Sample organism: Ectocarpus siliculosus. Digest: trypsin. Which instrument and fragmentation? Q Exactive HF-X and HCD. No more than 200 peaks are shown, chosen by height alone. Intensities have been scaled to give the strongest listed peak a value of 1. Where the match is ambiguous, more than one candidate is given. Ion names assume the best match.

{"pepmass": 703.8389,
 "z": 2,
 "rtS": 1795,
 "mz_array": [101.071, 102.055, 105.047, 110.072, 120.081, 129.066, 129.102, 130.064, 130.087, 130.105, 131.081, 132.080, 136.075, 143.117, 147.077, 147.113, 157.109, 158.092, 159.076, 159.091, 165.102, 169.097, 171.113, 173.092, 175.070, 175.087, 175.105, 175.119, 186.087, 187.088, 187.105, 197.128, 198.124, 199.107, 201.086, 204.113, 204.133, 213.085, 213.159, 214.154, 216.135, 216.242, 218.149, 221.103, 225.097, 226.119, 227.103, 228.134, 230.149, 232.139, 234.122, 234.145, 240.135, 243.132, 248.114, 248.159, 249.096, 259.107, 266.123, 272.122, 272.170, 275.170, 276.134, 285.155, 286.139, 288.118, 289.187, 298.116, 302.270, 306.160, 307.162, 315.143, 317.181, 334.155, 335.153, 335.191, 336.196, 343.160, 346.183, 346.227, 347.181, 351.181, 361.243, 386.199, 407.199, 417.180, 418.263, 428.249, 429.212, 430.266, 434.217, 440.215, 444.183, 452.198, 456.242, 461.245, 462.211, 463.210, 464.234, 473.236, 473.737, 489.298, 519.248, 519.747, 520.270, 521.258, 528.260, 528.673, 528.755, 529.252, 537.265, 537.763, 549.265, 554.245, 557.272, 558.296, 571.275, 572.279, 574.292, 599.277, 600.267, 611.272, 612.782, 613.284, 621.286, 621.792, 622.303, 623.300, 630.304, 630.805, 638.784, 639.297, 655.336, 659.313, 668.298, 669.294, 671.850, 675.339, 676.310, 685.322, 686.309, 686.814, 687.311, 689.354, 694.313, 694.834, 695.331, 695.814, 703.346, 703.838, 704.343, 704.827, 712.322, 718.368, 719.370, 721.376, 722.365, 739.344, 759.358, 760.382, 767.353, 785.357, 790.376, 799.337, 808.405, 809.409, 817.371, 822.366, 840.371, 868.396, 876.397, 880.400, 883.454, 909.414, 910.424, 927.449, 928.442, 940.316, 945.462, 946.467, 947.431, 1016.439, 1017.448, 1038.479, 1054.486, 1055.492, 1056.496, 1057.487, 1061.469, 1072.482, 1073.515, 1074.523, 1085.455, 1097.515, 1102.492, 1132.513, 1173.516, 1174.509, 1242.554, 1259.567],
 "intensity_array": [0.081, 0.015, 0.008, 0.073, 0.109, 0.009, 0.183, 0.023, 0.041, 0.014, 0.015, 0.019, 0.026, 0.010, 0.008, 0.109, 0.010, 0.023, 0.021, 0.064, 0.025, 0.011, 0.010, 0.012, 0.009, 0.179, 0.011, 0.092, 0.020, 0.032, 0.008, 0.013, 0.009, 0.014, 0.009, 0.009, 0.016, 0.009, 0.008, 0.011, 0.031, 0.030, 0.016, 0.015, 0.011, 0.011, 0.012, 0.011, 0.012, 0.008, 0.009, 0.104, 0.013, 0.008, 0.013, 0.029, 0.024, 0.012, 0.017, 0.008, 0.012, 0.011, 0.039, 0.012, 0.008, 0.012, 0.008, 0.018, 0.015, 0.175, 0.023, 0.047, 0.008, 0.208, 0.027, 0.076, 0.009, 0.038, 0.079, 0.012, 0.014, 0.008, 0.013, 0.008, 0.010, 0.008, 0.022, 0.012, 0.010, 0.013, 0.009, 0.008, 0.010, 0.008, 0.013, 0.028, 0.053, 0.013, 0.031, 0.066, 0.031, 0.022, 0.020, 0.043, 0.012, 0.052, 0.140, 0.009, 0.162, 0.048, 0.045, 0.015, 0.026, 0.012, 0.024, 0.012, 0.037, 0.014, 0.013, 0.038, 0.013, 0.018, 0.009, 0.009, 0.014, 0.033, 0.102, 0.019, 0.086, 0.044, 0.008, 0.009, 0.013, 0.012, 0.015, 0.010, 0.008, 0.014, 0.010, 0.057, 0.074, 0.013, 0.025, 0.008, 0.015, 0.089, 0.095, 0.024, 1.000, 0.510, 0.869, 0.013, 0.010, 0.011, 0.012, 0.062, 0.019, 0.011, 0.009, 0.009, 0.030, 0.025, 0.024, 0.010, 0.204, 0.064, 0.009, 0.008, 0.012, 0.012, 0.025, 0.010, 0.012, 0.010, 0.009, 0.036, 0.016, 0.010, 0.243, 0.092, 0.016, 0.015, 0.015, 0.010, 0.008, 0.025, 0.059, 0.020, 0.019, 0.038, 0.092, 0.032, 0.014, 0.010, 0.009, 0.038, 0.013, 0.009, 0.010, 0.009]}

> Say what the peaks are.
immonium Q at 101.07, immonium E at 102.06, immonium H at 110.07, immonium F at 120.08, y1-H2O at 129.10, y1-NH3 at 130.09, y1-H2O M+1 at 130.11, int(TG-CO) at 131.08, y1 at 147.11, int(TG) at 159.08, immonium W at 159.09, y2-H2O at 216.14, int(HS) at 225.10, y2 at 234.15, int(QH) at 266.12, int(TGE) at 288.12, a2 at 306.16, a2 M+1 at 307.16, int(WQ) at 315.14, y3-H2O at 317.18, b2 at 334.16, y3 at 335.19, y3 M+1 at 336.20, a3 at 434.22, b3 at 462.21, b3 M+1 at 463.21, y4 at 464.23, y9^2 at 473.24, y9^2 M+1 at 473.74, y5 at 521.26, y10-H2O^2 at 528.26, y10-NH3^2 at 528.76, y10-NH3^2 M+1 at 529.25, y10^2 at 537.27, y10^2 M+1 at 537.76, a4 at 571.28, a4 M+1 at 572.28, b4 at 599.28, y6 at 622.30, y11^2 at 630.30, y11^2 M+1 at 630.81, b5-H2O at 668.30, b5 at 686.31, b5 M+1 at 687.31, p-H2O^2 at 694.83, p-NH3^2 at 695.33, p^2 at 703.84, p^2 M+1 at 704.34, y7 at 721.38, b6-H2O at 767.35, y8 at 808.41, y8 M+1 at 809.41, b7-H2O at 868.40, y9-H2O at 927.45, y9 at 945.46, y9 M+1 at 946.47, b9-H2O at 1054.49, y10-NH3 at 1056.50, b9 at 1072.48, y10 at 1073.52, y10 M+1 at 1074.52, b10 at 1173.52, b10 M+1 at 1174.51, b11-H2O at 1242.55

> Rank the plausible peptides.
FWQHSVTGETSK (confident, 99%)